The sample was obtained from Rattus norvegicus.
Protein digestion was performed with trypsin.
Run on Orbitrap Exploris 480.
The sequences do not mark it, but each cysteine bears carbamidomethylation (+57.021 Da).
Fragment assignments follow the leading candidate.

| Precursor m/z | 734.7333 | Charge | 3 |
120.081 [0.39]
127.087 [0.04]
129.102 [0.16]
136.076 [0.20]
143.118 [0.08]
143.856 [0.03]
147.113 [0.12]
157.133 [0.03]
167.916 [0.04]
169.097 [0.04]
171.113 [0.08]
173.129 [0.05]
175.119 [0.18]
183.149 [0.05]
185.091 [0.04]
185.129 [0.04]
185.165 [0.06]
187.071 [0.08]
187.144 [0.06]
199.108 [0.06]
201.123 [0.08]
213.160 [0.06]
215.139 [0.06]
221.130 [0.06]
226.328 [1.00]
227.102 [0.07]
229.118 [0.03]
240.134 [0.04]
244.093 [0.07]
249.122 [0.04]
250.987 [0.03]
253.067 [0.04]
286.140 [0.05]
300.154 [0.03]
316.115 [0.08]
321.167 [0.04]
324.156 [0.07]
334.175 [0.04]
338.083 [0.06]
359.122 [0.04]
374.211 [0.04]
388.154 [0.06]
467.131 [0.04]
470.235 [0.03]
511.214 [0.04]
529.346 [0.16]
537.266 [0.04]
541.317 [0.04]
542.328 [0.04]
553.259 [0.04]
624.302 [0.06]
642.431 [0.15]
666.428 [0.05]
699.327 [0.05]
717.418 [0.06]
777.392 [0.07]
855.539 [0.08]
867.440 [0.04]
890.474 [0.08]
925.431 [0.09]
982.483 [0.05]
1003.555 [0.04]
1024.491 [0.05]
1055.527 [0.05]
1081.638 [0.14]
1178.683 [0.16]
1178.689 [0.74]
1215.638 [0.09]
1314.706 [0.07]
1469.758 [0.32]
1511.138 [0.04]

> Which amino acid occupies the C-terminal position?
It is arginine (R).

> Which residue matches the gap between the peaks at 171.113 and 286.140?
Gap 115.027: aspartate (D), residue mass 115.027.

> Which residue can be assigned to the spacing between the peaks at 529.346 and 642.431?
Spacing 113.085 -> leucine or isoleucine (L/I), residue mass 113.084.

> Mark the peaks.
a2 143.118 | b2 171.113 | y1 175.119 | b3 286.140 | internal PPE 324.156 | internal DQD 359.122 | b5-H2O 511.214 | y5 529.346 | internal PPENV 537.266 | y10(2+) 541.317 | b6-H2O 624.302 | y6 642.431 | b7 699.327 | y8 855.539 | b9 925.431 | b10 1024.491 | y10 1081.638 | y11 1178.689

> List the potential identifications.
AVDQDLGPEVPPENVLGALLR (confidence 99%)

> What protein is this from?
ProSAAS (Pcsk1n, Q9QXU9), residues 221 to 241.

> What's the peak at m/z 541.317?
The ion observed at m/z 541.317 is y10(2+). It represents the last 10 residues (PENVLGALLR), charge 2+.

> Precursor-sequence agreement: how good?
The error is +4.0 ppm, given a calculated m/z of 734.7303.

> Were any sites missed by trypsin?
No missed sites.